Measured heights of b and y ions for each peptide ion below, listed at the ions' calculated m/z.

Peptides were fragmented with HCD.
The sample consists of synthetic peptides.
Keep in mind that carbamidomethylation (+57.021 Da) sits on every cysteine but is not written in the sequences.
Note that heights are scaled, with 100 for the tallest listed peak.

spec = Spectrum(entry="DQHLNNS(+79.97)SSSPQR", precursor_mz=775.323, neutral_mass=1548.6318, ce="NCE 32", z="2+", peaks=[(175.119,12,"y1"),(244.093,7,"b2"),(381.152,100,"b3"),(400.230,36,"y3"),(487.262,13,"y4"),(494.236,32,"b4"),(574.294,17,"y5"),(608.279,15,"b5"),(653.780,35,"y11++"),(722.322,15,"b6"),(828.325,8,"y7"),(942.368,15,"y8"),(1056.411,35,"y9"),(1169.495,20,"y10")])

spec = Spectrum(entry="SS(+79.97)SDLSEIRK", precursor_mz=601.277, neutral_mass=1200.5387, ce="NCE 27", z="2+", peaks=[(147.113,27,"y1"),(255.038,4,"b2"),(303.214,13,"y2"),(373.232,10,"y6++"),(416.298,29,"y3"),(430.745,6,"y7++"),(457.097,9,"b4"),(474.261,33,"y8++"),(545.341,28,"y4"),(557.761,4,"y9++"),(632.373,100,"y5"),(745.457,45,"y6"),(860.484,23,"y7"),(947.516,9,"y8"),(1055.441,2,"b9")])

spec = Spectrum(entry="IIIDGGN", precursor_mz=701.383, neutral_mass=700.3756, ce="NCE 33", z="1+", peaks=[(133.061,44,"y1"),(190.082,13,"y2"),(227.175,100,"b2"),(247.104,28,"y3"),(362.131,30,"y4"),(475.215,23,"y5")])

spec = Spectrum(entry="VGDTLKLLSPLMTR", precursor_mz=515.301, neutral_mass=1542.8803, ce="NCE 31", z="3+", peaks=[(157.097,21,"b2"),(175.119,7,"y1"),(260.649,1,"y4++"),(272.124,8,"b3"),(276.167,9,"y2"),(309.176,76,"y5++"),(352.692,11,"y6++"),(364.221,1,"b7++"),(373.172,4,"b4"),(407.207,47,"y3"),(464.279,3,"b9++"),(486.256,8,"b5"),(512.805,3,"b10++"),(520.291,41,"y4"),(529.823,14,"y9++"),(586.365,4,"y10++"),(614.351,6,"b6"),(617.344,100,"y5"),(636.889,8,"y11++"),(685.392,5,"b13++"),(694.403,18,"y12++"),(704.376,57,"y6"),(722.913,73,"y13++"),(727.435,21,"b7"),(817.460,32,"y7"),(840.519,10,"b8"),(927.551,14,"b9"),(930.544,28,"y8"),(1058.639,9,"y9")])

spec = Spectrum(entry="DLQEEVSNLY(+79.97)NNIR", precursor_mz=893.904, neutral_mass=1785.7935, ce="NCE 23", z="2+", peaks=[(175.119,10,"y1"),(229.118,9,"b2"),(288.203,5,"y2"),(357.177,17,"b3"),(402.246,4,"y3"),(486.219,21,"b4"),(516.289,14,"y4"),(615.262,35,"b5"),(651.298,2,"y10++"),(714.330,34,"b6"),(715.819,3,"y11++"),(759.319,42,"y5"),(779.849,18,"y12++"),(801.362,9,"b7"),(836.391,2,"y13++"),(872.403,19,"y6"),(915.405,2,"b8"),(986.445,28,"y7"),(1028.490,18,"b9"),(1073.478,100,"y8"),(1172.546,38,"y9"),(1271.519,2,"b10"),(1301.589,17,"y10"),(1430.631,15,"y11"),(1612.689,2,"b13")])

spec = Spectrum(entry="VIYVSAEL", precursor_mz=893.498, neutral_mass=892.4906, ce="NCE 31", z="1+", peaks=[(213.160,68,"b2"),(261.145,7,"y2"),(376.223,100,"b3"),(419.214,4,"y4"),(475.292,14,"b4"),(518.282,3,"y5"),(562.324,5,"b5"),(762.403,4,"b7")])

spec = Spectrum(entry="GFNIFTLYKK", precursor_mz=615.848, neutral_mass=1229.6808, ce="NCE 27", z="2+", peaks=[(147.113,11,"y1"),(205.097,26,"b2"),(275.208,12,"y2"),(319.140,55,"b3"),(432.224,15,"b4"),(438.271,14,"y3"),(456.781,2,"y7++"),(513.803,40,"y8++"),(579.293,3,"b5"),(587.337,7,"y9++"),(652.403,28,"y5"),(680.340,2,"b6"),(793.424,3,"b7"),(799.471,100,"y6"),(912.555,29,"y7"),(956.488,2,"b8"),(1026.598,34,"y8")])